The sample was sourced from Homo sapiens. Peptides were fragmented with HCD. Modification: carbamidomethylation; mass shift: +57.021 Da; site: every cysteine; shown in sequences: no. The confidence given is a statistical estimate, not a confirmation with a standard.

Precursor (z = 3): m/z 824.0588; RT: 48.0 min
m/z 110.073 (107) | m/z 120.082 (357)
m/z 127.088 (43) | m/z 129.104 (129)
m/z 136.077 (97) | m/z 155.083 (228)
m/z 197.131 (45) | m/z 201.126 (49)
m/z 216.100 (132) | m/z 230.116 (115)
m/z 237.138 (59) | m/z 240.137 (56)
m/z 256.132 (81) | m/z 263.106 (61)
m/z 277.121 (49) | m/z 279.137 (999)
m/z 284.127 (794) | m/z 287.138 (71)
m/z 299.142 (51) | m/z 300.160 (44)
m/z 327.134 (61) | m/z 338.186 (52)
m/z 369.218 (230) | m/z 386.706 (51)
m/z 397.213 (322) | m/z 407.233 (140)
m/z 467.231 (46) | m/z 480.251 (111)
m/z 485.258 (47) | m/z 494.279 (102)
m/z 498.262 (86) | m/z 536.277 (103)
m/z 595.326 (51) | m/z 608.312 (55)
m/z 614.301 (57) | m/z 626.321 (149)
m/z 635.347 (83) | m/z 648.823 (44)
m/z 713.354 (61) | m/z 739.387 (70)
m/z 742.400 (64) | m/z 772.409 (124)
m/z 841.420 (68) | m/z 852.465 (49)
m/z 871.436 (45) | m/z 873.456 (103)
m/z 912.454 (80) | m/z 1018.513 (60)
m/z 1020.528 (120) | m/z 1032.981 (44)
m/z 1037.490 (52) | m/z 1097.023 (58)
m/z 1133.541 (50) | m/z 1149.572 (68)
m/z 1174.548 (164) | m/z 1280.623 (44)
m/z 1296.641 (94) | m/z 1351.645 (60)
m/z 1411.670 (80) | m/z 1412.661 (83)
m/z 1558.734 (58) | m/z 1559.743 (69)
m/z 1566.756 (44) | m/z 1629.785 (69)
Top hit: PGEITQSQAFDFEFTHVEKPY (almost certain)
Modifications: none
Formula: C114H160N26O36
Theoretical neutral mass: 2469.1489 Da
Error: +2.3 ppm
Backbone bonds with an ion: 18 of 20
Protein's organism: Homo sapiens
Residues whose order the peaks leave open: P1-G2, P20-Y21
Fragment assignments:
110.073	Imm-H
120.082	Imm-F
127.088	a2
136.077	Imm-Y
155.083	b2
216.100	int(QS)
230.116	int(TQ)
237.138	int(HV)
256.132	a3
263.106	int(FD)
277.121	int(FE)
279.137	y2
284.127	b3
287.138	int(SQA)
300.160	int(GEI)
338.186	int(THV)
369.218	a4
386.706	y6++
397.213	b4
407.233	y3
467.231	int(THVE)
480.251	b5-H2O
485.258	int(FTHV)
494.279	int(HVEK)
498.262	b5
536.277	y4
608.312	b6-H2O
626.321	b6
635.347	y5
648.823	y10++
713.354	b7
772.409	y6
841.420	b8
873.456	y7
912.454	b9
1020.528	y8
1037.490	y17++
1149.572	y9
1174.548	b11
1296.641	y10
1411.670	y11
1412.661	y11 isotope
1558.734	y12
1559.743	y12 isotope
1629.785	y13